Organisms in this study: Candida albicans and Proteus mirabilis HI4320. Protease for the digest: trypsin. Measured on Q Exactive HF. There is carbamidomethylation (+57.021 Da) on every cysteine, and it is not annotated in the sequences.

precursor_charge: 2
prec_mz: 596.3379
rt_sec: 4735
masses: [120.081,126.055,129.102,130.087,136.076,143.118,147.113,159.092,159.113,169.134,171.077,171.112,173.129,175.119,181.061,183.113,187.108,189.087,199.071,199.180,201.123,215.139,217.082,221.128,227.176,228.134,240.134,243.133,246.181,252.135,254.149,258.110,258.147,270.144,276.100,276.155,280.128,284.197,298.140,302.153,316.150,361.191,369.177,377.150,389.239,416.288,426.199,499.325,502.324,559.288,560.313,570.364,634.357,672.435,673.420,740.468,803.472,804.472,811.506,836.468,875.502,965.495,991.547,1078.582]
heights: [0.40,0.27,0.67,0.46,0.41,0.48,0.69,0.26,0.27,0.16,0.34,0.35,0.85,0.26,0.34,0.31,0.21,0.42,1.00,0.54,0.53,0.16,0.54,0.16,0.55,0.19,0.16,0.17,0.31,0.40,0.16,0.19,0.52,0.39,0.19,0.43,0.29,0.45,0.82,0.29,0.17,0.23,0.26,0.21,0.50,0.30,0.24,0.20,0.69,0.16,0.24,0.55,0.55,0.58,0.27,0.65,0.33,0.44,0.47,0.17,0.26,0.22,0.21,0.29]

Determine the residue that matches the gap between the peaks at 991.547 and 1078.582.
The two peaks differ by 87.035; this matches serine (S), residue mass 87.032.

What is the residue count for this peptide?
A total of 11 residues.

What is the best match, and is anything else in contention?
ISSTMGILLEK (confident, 99%)

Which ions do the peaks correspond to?
y1 147.113, y2 276.155, y3 389.239, y4 502.324, y6 672.435, y7 803.472, y9 991.547, y10 1078.582, b2 201.123, y1-H2O 129.102, y1-NH3 130.087, y2-H2O 258.147, b2-H2O 183.113, b3-H2O 270.144, a2 173.129, internal GIL 284.197, internal MGI 302.153, internal STMG 377.150

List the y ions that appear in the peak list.
y1, y2, y3, y4, y6, y7, y9 and y10.

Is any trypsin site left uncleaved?
No missed cleavages.

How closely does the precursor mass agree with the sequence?
Using the theoretical m/z of 596.3363, one obtains an error of +2.7 ppm.